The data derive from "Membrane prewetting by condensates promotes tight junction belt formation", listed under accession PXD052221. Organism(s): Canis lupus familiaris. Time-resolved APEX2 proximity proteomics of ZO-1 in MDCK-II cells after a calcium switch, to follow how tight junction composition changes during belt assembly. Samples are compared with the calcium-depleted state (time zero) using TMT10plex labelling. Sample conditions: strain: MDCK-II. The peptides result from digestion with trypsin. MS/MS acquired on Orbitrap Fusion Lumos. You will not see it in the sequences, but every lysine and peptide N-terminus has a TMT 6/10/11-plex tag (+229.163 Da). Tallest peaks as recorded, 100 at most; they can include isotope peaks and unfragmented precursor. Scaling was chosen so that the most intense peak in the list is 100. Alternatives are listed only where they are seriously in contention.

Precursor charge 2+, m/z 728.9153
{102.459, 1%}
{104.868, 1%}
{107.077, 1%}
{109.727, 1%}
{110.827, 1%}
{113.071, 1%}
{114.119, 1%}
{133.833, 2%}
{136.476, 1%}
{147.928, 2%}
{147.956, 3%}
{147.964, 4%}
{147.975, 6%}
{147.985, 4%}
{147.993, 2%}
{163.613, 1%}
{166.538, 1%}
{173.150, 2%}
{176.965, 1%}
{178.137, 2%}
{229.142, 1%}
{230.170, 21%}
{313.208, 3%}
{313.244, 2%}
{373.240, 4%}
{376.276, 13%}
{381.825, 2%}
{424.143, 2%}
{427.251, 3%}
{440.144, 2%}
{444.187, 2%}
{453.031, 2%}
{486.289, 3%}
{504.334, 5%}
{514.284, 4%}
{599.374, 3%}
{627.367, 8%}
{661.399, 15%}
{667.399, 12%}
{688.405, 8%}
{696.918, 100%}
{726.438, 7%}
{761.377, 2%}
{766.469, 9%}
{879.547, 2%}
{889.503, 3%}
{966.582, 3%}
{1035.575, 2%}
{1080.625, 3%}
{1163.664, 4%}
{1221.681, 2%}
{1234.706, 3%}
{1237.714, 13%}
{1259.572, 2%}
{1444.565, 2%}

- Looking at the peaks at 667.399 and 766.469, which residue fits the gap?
  Peak-to-peak difference 99.070; matches valine (V), residue mass 99.068.

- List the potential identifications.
  M(ox)NSIVYQK
Certainty: 99%

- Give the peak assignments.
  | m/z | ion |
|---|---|
| 376.276 | y1+ |
| 504.334 | y2+ |
| 667.399 | y3+ |
| 766.469 | y4+ |
| 879.547 | y5+ |
| 966.582 | y6+ |
| 1080.625 | y7+ |
| 427.251 | b2-CH4SO+ |
| 514.284 | b3-CH4SO+ |
| 627.367 | b4-CH4SO+ |
| 726.438 | b5-CH4SO+ |
| 889.503 | b6-CH4SO+ |
| 696.918 | precursor-CH4SO++ |
| 230.170 | intact tag |

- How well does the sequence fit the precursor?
  Expected m/z 728.9153; deviation -0.1 ppm.

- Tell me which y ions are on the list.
  y1, y2, y3, y4, y5, y6 and y7.

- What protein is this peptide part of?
  Proline rich coiled-coil 2C (PRRC2C, A0A8C0SKS8), residues 2666 to 2673.